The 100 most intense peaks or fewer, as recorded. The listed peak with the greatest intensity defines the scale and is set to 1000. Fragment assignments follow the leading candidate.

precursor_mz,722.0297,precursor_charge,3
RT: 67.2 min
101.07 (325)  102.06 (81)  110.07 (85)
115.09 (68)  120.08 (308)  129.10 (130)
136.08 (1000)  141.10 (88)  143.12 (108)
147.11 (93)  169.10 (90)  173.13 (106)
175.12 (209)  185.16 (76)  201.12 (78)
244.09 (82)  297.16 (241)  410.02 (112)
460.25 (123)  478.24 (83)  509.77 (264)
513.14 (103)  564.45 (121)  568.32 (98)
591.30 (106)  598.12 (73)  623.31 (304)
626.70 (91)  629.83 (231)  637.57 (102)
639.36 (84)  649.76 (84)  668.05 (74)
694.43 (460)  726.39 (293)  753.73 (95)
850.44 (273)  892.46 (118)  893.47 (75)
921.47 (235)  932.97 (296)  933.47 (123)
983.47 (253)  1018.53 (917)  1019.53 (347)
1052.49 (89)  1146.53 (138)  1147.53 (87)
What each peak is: 175.12 (y1 +R); 460.25 (y4 +GLD); 623.31 (y5 +Y); 850.44 (y7 +QV); 921.47 (y8 +A); 1018.53 (y9 +P); 509.77 (y9++); 591.30 (y10++ +Y); 568.32 (b5); 639.36 (b6 +A); 726.39 (b7 +S); 983.47 (b9 +PC(cam)); 1146.53 (b10 +Y); 141.10 (int PA-CO); 169.10 (int PA); 297.16 (int PAQ); 101.07 (imm Q); 110.07 (imm H); 120.08 (imm F); 136.08 (imm Y); 1019.53 (y9 isotope)
Sequence: IFHGIASPC(cam)YPAQVYGLDR
Estimated confidence: 99%
Other candidates: none found
Modifications: carbamidomethylation on C9
Formula: C99H146N26O27S
Calculated monoisotopic mass: 2163.0571 Da
Share of listed intensity explained: 64%
Bond coverage: 10 of 18
Taxon: Mus musculus
Neutral mass: 2163.067 Da

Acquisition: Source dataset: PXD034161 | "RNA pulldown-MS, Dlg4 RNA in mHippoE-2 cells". Material from Mus musculus was analysed. Recorded for this sample: strain: mHippoE-2; material: hippocampal cell line lysate; extract: RNA pulldown, streptavidin-agarose, biotin elution. For digestion, trypsin was used. Acquired on Q Exactive HF.